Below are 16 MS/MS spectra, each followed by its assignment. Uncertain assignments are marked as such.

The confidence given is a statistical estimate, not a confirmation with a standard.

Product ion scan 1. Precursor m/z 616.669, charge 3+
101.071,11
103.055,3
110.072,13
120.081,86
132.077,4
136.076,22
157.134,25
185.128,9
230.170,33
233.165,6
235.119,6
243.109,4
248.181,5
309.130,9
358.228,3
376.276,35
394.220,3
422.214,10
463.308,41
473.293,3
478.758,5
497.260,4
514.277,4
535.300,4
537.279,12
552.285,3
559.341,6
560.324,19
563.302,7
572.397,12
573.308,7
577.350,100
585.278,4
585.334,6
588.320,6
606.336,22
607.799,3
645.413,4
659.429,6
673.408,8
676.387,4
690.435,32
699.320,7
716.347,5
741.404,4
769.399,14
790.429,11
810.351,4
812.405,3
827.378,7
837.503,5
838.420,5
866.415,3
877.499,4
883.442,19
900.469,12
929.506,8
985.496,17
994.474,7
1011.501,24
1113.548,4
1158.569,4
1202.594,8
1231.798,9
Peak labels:
101.07: Imm-Q
110.07: Imm-H
120.08: Imm-F
136.08: Imm-Y
157.13: a2
185.13: b2
230.17: whole tag
243.11: internal NQ
309.13: internal GNH
376.28: y1
422.21: internal LGNH
463.31: y2
559.34: y3-H2O
560.32: y3-NH3
577.35: y3
588.32: b6-H2O
606.34: b6
673.41: y4-NH3
690.44: y4
741.40: a7
769.40: b7
837.50: y5
866.42: b8-NH3
883.44: b8
994.47: b9-NH3
1011.50: b9
1158.57: b10
Best hit: ALGNHIYNQFINSK[+229.1629] - almost certain, 99%
Modifications: a TMT 6/10/11-plex tag on K14
Molecular formula: C81[13C]4H131N22[15N]O23

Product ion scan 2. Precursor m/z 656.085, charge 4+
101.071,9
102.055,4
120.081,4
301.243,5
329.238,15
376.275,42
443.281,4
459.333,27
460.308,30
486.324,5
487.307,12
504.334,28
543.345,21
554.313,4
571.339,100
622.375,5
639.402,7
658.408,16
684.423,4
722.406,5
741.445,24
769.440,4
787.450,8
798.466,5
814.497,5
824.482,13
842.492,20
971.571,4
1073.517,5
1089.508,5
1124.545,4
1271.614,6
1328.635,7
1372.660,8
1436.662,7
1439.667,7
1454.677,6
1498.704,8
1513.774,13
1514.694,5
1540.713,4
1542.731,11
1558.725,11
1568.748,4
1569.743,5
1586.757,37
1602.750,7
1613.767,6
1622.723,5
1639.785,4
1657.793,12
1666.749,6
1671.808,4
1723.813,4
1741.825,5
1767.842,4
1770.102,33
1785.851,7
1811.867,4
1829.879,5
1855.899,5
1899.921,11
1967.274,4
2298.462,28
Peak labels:
101.07: Imm-Q
102.06: Imm-E
120.08: Imm-F
301.24: a1
329.24: b1
376.28: y1
443.28: b2
486.32: y2-H2O
487.31: y2-NH3
504.33: y2
543.35: a3
554.31: b3-NH3
571.34: b3
658.41: y4-CH4SO
684.42: b4
722.41: y4
741.45: b5
787.45: y5-CH4SO
814.50: a6
824.48: b6-H2O
842.49: b6
971.57: y7-CH4SO
1124.55: y8-CH4SO
1271.61: y9-CH4SO
1372.66: y10-CH4SO
1436.66: y10
1568.75: b12-H2O
1569.74: b12-NH3
1586.76: b12
1602.75: y12-CH4SO
1639.79: b13-H2O
1657.79: b13
1666.75: y12
1899.92: b15
Best hit: [+229.1629]-VNQIGTLTETFDAIEM[+15.9949]AQK[+229.1629] + a calcium ion in place of two protons (+37.947 Da) (site open) - highly likely, 90%
From protein: Enolase (eno, O69174)

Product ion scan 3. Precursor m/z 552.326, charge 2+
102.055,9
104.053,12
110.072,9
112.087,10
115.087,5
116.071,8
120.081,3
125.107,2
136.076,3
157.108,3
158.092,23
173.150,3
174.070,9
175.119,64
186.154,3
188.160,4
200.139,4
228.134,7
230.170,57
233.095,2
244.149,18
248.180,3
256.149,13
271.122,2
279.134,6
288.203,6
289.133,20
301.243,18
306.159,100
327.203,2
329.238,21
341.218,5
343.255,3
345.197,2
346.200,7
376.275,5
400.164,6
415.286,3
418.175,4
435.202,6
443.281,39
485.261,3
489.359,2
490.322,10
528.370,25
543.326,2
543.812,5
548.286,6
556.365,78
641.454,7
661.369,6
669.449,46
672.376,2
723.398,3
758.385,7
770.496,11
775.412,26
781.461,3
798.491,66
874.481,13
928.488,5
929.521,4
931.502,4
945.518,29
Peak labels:
102.06: Imm-E
104.05: Imm-M
112.09: Imm-R-NH3
157.11: y1-H2O
158.09: y1-NH3
175.12: y1
200.14: internal NL-CO
228.13: internal NL
230.17: whole tag
289.13: y2-NH3
301.24: a1
306.16: y2
329.24: b1
341.22: internal NLI
415.29: a2
418.18: y3-NH3
435.20: y3
443.28: b2
528.37: a3
543.81: p-NH3 2+
548.29: y4
556.37: b3
641.45: a4
661.37: y5
669.45: b4
758.39: y6-NH3
770.50: a5
775.41: y6
781.46: b5-NH3
798.49: b5
Best hit: [+229.1629]-VNLIEMR - almost certain, 99%
Modifications: a TMT 6/10/11-plex tag on the N-terminus
Molecular formula: C45[13C]4H87N12[15N]O13S
From protein: Methylenetetrahydrofolate--tRNA-(uracil-5-)-methyltransferase TrmFO (trmFO, P64234)

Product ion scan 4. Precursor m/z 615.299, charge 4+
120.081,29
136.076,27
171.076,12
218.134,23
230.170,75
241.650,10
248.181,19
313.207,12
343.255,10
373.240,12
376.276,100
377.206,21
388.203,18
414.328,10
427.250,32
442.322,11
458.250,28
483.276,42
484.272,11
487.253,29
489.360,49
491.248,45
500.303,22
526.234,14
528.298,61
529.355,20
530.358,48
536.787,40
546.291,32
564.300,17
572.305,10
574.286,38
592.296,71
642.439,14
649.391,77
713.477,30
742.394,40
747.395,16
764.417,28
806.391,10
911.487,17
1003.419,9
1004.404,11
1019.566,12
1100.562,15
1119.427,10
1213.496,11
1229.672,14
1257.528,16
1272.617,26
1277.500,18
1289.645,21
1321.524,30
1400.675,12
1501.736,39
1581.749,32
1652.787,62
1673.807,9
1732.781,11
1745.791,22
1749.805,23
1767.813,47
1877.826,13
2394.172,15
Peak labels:
120.08: Imm-F
136.08: Imm-Y
230.17: whole tag
376.28: y1
377.21: b1
427.25: b2-CH4SO
489.36: y2
491.25: b2
528.30: b3-CH4SO
564.30: a3
574.29: b3-H2O
592.30: b3
649.39: y3
742.39: b5-CH4SO
747.40: y4-NH3
764.42: y4
806.39: b5
911.49: y5
1257.53: b9-CH4SO
1321.52: b9
1400.68: y9-H2O
1581.75: y10
1652.79: y11
1745.79: b13-CH4SO
1749.81: y12-H2O
1767.81: y12
Best hit: [+229.1629]-M[+15.9949]NTVDAYENLLFDC[+57.0215]LK[+229.1629] + a calcium ion in place of two protons (+37.947 Da) (site open) - highly likely, 90%

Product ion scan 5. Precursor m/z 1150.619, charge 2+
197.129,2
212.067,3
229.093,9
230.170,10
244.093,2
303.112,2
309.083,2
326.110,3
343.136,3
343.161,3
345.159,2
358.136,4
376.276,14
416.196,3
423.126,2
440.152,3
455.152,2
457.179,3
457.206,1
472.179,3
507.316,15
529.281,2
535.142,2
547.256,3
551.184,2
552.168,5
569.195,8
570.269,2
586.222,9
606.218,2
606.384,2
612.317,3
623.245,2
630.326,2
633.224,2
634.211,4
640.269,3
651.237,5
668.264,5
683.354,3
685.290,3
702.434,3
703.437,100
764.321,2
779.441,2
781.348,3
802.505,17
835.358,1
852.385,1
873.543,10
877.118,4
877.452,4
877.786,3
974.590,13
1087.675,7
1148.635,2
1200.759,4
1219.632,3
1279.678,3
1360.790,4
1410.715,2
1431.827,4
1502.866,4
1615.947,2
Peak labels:
197.13: internal VP
212.07: b2-NH3
229.09: b2
230.17: whole tag
244.09: internal NE
303.11: internal AAC[+57.0215]
326.11: b3-NH3
343.14: b3
343.16: internal NEV
345.16: internal AC[+57.0215]L
358.14: internal NNE
376.28: y1
416.20: internal IAAC[+57.0215]
440.15: b4-NH3
457.18: b4
457.21: internal NNEV
472.18: internal NNNE
507.32: y2
569.20: b5-NH3
586.22: b5
606.38: y3
668.26: b6-NH3
685.29: b6
703.44: y4
781.35: b7-NH3
802.51: y5
852.39: b8-NH3
873.54: y6
974.59: y7
1087.68: y8
1200.76: y9
1360.79: y10
1431.83: y11
1502.87: y12
1615.95: y13
Best hit: NNNNEVIAAC[+57.0215]LLTAVPVMK[+229.1629] - almost certain, 99%
Modifications: carbamidomethylation on C10 and a TMT 6/10/11-plex tag on K19
Molecular formula: C96[13C]4H171N26[15N]O30S2

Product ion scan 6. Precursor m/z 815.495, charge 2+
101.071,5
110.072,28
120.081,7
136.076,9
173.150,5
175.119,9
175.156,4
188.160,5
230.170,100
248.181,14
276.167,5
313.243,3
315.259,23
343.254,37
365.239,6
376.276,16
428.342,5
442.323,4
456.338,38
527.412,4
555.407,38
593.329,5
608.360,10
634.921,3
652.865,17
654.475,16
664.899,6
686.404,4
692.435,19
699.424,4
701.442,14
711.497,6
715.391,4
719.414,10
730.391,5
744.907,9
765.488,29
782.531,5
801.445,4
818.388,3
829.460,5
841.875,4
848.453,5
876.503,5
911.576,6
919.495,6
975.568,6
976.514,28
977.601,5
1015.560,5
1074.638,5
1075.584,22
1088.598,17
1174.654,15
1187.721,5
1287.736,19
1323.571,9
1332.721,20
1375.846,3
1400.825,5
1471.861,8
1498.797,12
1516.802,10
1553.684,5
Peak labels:
230.17: whole tag
315.26: a1
343.25: b1
376.28: y1
428.34: a2
456.34: b2
527.41: a3
555.41: b3
654.48: b4
711.50: b5
719.41: y3
782.53: b6
848.45: y4
911.58: b7
919.50: y5
976.51: y6
1075.58: y7
1174.65: y8
1287.74: y9
Best hit: [+229.1629]-ILVVGAEK[+100.0160]DK[+229.1629] - highly likely, 90%
Modifications: a TMT 6/10/11-plex tag on the N-terminus, succinylation on K8 and a TMT 6/10/11-plex tag on K10
Molecular formula: C68[13C]8H130N14[15N]2O22
From protein: Probable manganese-dependent inorganic pyrophosphatase (ppaC, P65752)

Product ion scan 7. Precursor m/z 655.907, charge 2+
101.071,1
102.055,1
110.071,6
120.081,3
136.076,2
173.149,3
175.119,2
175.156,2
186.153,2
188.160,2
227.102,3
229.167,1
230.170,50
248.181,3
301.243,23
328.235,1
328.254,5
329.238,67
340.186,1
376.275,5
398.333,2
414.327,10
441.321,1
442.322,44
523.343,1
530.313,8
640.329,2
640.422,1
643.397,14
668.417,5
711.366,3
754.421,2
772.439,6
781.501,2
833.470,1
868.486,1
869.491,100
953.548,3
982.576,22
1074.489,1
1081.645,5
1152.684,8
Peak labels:
102.06: Imm-E
227.10: internal PE
230.17: whole tag
301.24: a1
329.24: b1
340.19: internal IPE
376.28: y1
414.33: a2
442.32: b2
530.31: y3
640.42: a4
643.40: y4
668.42: b4
772.44: y5
781.50: b5
869.49: y6
982.58: y7
Best hit: [+229.1629]-VIPEID[-18.0106]GK[+229.1629] - highly likely, 90%
Modifications: a TMT 6/10/11-plex tag on the N-terminus, dehydration on D6 and a TMT 6/10/11-plex tag on K8
Molecular formula: C55[13C]8H105N11[15N]2O16

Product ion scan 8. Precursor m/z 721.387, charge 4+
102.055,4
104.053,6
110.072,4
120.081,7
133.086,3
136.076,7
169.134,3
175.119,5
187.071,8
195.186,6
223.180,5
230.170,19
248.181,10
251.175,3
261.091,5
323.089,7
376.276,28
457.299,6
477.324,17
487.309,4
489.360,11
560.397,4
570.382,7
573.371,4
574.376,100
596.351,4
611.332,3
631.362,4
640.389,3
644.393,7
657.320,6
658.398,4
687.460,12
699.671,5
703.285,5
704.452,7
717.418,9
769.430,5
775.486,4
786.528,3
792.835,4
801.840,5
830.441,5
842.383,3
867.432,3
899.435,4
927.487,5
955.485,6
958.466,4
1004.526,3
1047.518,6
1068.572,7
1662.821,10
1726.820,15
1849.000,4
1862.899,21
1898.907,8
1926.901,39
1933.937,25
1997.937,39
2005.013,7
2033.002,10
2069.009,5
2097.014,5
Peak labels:
102.06: Imm-E
104.05: Imm-M
230.17: whole tag
376.28: y1
457.30: b2
477.32: y2
570.38: b3
574.38: y3
687.46: y4
717.42: b4
786.53: y5
1004.53: b7
1662.82: b14-CH4SO
1726.82: b14
1862.90: b16-CH4SO
1898.91: a16
1926.90: b16
1933.94: b17-CH4SO
1997.94: b17
2033.00: b18-CH4SO
2069.01: a18
2097.01: b18
Best hit: [+229.1629]-NILM[+15.9949]ASEQAASIVDAEAVVIPTK[+229.1629], carrying a calcium ion in place of two protons (+37.947 Da) at an undetermined site - highly likely, 90%
From protein: Uncharacterized protein SAV1226 (SAV1226, Q99UP2)

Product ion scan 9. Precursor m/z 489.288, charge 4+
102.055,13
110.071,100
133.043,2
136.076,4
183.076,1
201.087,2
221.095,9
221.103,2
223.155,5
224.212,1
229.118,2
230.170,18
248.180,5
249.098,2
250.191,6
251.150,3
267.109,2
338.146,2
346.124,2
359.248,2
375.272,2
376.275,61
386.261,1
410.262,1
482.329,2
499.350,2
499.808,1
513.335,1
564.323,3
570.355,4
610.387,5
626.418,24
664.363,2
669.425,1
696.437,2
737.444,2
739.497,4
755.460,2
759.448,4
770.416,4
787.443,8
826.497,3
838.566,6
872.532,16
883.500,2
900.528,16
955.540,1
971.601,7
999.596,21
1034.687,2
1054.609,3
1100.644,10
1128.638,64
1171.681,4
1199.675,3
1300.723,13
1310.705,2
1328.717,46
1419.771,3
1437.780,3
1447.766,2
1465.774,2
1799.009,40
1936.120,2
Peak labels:
102.06: Imm-E
110.07: Imm-H
133.04: Imm-C(cam)
183.08: internal EA-H2O
201.09: internal EA
223.16: internal HL-CO
229.12: internal VE
230.17: whole tag
249.10: internal EH-H2O
251.15: internal HL
267.11: internal EH
338.15: internal AEH
359.25: y1-NH3
376.28: y1
482.33: b2-NH3
499.35: b2
610.39: b3-NH3
626.42: y3
664.36: y9 2+
737.44: y4-H2O
755.46: y4
759.45: a4
770.42: b4-NH3
787.44: b4
826.50: y5
872.53: a5
883.50: b5-NH3
900.53: b5
955.54: y6
971.60: a6
999.60: b6
1054.61: y7
1100.64: a7
1128.64: b7
1171.68: a8
1199.68: b8
1300.72: a9
1310.71: b9-H2O
1328.72: b9
1437.78: y10-H2O
1447.77: b10-H2O
1465.77: b10
Best hit: [+229.1629]-RIQC[+57.0215]IVEAEHLK[+229.1629] - almost certain, 99%
Modifications: a TMT 6/10/11-plex tag on the N-terminus, carbamidomethylation on C4 and a TMT 6/10/11-plex tag on K12
Molecular formula: C80[13C]8H150N22[15N]2O23S
From protein: Guanylate kinase (gmk, P65219)

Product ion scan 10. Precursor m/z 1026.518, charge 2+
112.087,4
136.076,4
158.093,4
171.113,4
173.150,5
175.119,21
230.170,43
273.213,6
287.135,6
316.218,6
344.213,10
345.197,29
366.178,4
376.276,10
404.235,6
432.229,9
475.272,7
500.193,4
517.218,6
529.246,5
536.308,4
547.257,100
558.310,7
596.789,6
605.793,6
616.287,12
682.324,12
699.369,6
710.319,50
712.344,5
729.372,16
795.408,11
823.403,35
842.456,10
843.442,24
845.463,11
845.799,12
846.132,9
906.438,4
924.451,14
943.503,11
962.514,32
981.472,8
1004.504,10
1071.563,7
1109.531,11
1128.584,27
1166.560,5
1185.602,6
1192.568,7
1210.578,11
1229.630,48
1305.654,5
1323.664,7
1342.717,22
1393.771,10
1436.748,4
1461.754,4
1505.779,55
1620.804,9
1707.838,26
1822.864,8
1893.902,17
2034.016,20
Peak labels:
112.09: Imm-R-NH3
136.08: Imm-Y
158.09: y1-NH3
175.12: y1
230.17: whole tag
287.14: internal TGQ
345.20: b1
404.24: a2
432.23: b2
500.19: y5-NH3
517.22: y5
529.25: b3-H2O
547.26: b3
616.29: y6
682.32: a4
710.32: b4
712.34: y7-NH3
729.37: y7
795.41: a5
823.40: b5
842.46: y8
906.44: b6-H2O
924.45: b6
943.50: y9
981.47: b7
1071.56: y10
1109.53: b8
1128.58: y11
1192.57: b9-H2O
1210.58: b9
1229.63: y12
1305.65: b10-H2O
1323.66: b10
1342.72: y13
1436.75: b11
1505.78: y14
1620.80: y15
1707.84: y16
Best hit: [+229.1629]-DSDYITGQTIIVD[-18.0106]GGMR - highly likely, 85% or another sequence or form - less likely, 15%
Modifications: a TMT 6/10/11-plex tag on the N-terminus and dehydration on D13
Molecular formula: C85[13C]4H143N22[15N]O30S
From protein: Diacetyl reductase [(S)-acetoin forming] (butA, P66775)

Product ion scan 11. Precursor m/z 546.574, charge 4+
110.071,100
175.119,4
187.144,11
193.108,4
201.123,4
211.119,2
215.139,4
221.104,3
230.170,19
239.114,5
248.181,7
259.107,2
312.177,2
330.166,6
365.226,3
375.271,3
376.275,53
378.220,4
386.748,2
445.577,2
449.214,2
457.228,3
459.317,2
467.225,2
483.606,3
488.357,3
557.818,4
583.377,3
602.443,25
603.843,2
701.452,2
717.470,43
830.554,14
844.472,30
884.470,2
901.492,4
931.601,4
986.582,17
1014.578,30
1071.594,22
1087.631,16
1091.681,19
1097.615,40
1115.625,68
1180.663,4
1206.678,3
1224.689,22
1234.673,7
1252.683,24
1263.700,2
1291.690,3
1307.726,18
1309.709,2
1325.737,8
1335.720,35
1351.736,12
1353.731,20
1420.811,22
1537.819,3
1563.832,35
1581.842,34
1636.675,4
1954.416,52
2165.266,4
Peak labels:
110.07: Imm-H
187.14: internal LT-CO
211.12: internal TH-CO
215.14: internal LT
221.10: internal TH-H2O
230.17: whole tag
239.11: internal TH
330.17: internal TLD
365.23: b4 2+
376.28: y1
467.23: internal HTLD
583.38: b3-NH3
602.44: y3
717.47: y4
830.55: y5
844.47: b5
884.47: b6-NH3
901.49: b6
931.60: y6
986.58: a7
1014.58: b7
1087.63: a8
1097.62: b8-H2O
1115.63: b8
1224.69: a9
1234.67: b9-H2O
1252.68: b9
1325.74: a10
1335.72: b10-H2O
1353.73: b10
1563.83: b12-H2O
1581.84: b12
Best hit: [+229.1629]-RLTEDGLTHTLDIIK[+229.1629] - almost certain, 99%
Modifications: a TMT 6/10/11-plex tag on the N-terminus and a TMT 6/10/11-plex tag on K15
Molecular formula: C91[13C]8H169N23[15N]2O29

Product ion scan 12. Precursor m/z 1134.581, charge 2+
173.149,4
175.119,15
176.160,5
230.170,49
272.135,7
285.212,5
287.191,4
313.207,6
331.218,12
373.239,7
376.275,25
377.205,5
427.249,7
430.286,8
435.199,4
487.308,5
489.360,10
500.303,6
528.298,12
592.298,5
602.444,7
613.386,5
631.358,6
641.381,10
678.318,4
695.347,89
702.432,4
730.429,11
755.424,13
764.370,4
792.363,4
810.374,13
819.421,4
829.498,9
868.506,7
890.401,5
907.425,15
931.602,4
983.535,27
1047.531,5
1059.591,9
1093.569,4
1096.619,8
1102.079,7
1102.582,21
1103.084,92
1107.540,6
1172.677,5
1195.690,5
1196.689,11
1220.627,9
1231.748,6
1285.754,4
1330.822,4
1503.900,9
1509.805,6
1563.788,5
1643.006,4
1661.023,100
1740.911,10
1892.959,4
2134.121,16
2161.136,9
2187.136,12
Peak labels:
175.12: y1
230.17: whole tag
272.14: y2-NH3
377.21: b1
427.25: b2-CH4SO
435.20: y3-NH3
528.30: b3-CH4SO
592.30: b3
641.38: b4-CH4SO
678.32: y6-NH3
695.35: y6
755.42: b5-CH4SO
792.36: y7-H2O
810.37: y7
819.42: b5
868.51: b6-CH4SO
890.40: y8-NH3
907.43: y8
983.54: b7-CH4SO
1047.53: b7
1096.62: b8-CH4SO
1102.08: p-CH4SO 2+
1102.58: p-CH4SO 2+ M+1
1107.54: y10
1195.69: b9-CH4SO
1196.69: b9-CH4SO M+1
1220.63: y11
Best hit: [+229.1629]-M[+15.9949]NTLNLDIVTPN[+0.9840]GSVYNR picked at isotope +1 - about even, 60% or another sequence or form - about even, 40%

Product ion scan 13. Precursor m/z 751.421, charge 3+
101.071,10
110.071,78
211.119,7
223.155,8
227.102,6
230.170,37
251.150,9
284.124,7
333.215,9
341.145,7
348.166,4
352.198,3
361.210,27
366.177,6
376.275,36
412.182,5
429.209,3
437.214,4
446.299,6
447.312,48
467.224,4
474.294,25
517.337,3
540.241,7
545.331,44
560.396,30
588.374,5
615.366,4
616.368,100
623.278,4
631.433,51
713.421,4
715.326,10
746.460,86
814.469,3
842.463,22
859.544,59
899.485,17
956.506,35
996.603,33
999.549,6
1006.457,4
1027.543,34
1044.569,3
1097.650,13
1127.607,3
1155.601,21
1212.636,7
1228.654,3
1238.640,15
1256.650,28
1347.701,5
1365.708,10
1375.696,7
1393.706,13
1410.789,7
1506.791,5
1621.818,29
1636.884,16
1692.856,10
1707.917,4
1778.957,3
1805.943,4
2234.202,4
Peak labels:
101.07: Imm-Q
110.07: Imm-H
223.16: internal HL-CO
227.10: internal PE
230.17: whole tag
251.15: internal HL
284.12: internal PEG
333.22: a1
341.15: internal PEGG
352.20: internal THL
361.21: b1
366.18: internal HLD
376.28: y1
412.18: internal PEGGA
437.21: internal HLDA
446.30: a2
447.31: y2
467.22: internal THLD
474.29: b2
517.34: a3
540.24: internal PEGGAQ
545.33: b3
560.40: y3
588.37: a4
616.37: b4
631.43: y4
713.42: b5
746.46: y5
814.47: a6
842.46: b6
859.54: y6
899.49: b7
956.51: b8
996.60: y7
999.55: a9
1027.54: b9
1097.65: y8
1127.61: a10
1155.60: b10
1228.65: a11
1238.64: b11-H2O
1256.65: b11
1365.71: a12
1375.70: b12-H2O
1393.71: b12
1410.79: y12
1506.79: b13
1621.82: b14
1636.88: y14
1692.86: b15
1707.92: y15
1778.96: y16
1805.94: b16
Best hit: [+229.1629]-MIAAPEGGAQTHLDALAK[+229.1629] - almost certain, 99%
Modifications: a TMT 6/10/11-plex tag on the N-terminus and a TMT 6/10/11-plex tag on K18
Molecular formula: C93[13C]8H168N24[15N]2O29S

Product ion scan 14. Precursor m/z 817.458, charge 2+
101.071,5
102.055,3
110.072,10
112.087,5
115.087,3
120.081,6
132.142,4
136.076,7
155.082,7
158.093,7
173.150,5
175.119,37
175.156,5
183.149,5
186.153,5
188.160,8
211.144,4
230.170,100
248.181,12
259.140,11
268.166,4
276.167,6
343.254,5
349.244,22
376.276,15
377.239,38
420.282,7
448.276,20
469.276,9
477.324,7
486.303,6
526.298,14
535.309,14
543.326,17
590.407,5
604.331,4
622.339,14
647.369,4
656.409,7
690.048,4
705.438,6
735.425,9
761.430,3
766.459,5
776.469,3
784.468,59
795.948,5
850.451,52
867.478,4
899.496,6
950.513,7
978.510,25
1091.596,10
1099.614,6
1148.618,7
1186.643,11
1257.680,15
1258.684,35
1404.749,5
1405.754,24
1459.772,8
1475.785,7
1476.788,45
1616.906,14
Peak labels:
101.07: Imm-Q
112.09: Imm-R-NH3
120.08: Imm-F
155.08: internal GP
158.09: y1-NH3
175.12: y1
183.15: internal PL-CO
211.14: internal PL
230.17: whole tag
259.14: y2-NH3
268.17: internal IGP
276.17: y2
349.24: a1
377.24: b1
420.28: a2
448.28: b2
469.28: y4-NH3
486.30: y4
526.30: y5-NH3
535.31: b3
543.33: y5
604.33: b4-H2O
622.34: b4
656.41: y6
735.43: b5
766.46: y7-H2O
784.47: y7
850.45: b6
899.50: y8
950.51: a7
978.51: b7
1091.60: b8
1099.61: y10
1148.62: b9
1186.64: y11
1257.68: y12
Best hit: [+229.1629]-FASSLDQIGPLTR - almost certain, 99%
Modifications: a TMT 6/10/11-plex tag on the N-terminus
Molecular formula: C70[13C]4H121N18[15N]O22

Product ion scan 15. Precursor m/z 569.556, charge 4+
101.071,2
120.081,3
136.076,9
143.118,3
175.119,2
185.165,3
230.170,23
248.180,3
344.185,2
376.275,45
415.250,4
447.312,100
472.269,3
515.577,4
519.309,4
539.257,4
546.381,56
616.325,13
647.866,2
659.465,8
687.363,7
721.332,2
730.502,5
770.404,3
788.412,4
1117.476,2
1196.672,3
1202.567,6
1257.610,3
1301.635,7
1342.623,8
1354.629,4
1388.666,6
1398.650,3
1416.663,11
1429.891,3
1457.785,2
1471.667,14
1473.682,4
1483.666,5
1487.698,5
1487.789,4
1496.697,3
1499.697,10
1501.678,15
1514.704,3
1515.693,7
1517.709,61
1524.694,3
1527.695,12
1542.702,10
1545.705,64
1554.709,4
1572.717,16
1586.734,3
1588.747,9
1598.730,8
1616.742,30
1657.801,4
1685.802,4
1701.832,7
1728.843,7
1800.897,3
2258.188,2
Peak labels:
101.07: Imm-Q
136.08: Imm-Y
230.17: whole tag
376.28: y1
415.25: b2
447.31: y2
546.38: y3
616.33: b4
659.47: y4
687.36: b5
730.50: y5
770.40: b6-H2O
788.41: b6
1196.67: y9
1487.79: y11
1517.71: a12
1527.70: b12-H2O
1545.71: b12
1588.75: a13
1598.73: b13-H2O
1616.74: b13
Best hit: [+229.1629]-QGSNATYQLVSEAIVAK[+229.1629] plus a calcium ion in place of two protons (+37.947 Da), site not determined - highly likely, 90%
From protein: Zinc-type alcohol dehydrogenase-like protein SAV2186 (SAV2186, P63475)

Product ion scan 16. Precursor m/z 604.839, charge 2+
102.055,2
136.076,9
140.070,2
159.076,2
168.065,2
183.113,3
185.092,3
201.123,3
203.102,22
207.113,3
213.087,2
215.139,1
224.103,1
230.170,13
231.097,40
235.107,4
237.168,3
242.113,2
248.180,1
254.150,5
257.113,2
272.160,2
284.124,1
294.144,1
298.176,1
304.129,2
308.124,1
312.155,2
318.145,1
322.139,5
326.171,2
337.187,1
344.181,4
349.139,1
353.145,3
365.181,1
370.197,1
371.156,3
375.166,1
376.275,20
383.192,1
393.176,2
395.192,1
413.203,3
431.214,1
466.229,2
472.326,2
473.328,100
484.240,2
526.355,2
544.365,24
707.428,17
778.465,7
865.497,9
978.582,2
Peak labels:
102.06: Imm-E
136.08: Imm-Y
159.08: internal SA
183.11: internal LS-H2O
201.12: internal LS
203.10: a2
207.11: internal AY-CO
213.09: b2-H2O
230.17: whole tag
231.10: b2
235.11: internal AY
254.15: internal LSA-H2O
272.16: internal LSA
304.13: internal SAY-H2O
322.14: internal SAY
326.17: b3-H2O
344.18: b3
376.28: y1
393.18: internal SAYA
413.20: b4-H2O
431.21: b4
473.33: y2
484.24: b5-H2O
526.36: y3-H2O
544.37: y3
707.43: y4
778.47: y5
865.50: y6
978.58: y7
Best hit: TELSAYAPK[+229.1629] - almost certain, 99%
Modifications: a TMT 6/10/11-plex tag on K9
Molecular formula: C52[13C]4H90N11[15N]O17
From protein: Polyribonucleotide nucleotidyltransferase (pnp, Q99UJ8)

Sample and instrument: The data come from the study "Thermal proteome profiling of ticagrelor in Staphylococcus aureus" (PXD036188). Species: Staphylococcus aureus. Two-dimensional thermal proteome profiling (temperature and ticagrelor concentration) was used to find proteins whose stability or abundance changes when Staphylococcus aureus lysate or live cells are exposed to the antiplatelet drug ticagrelor. This was part of a study of drug combinations in Gram-positive bacteria, where ticagrelor synergised with cationic antibiotics. Proteins were digested with trypsin. MS used: Q Exactive.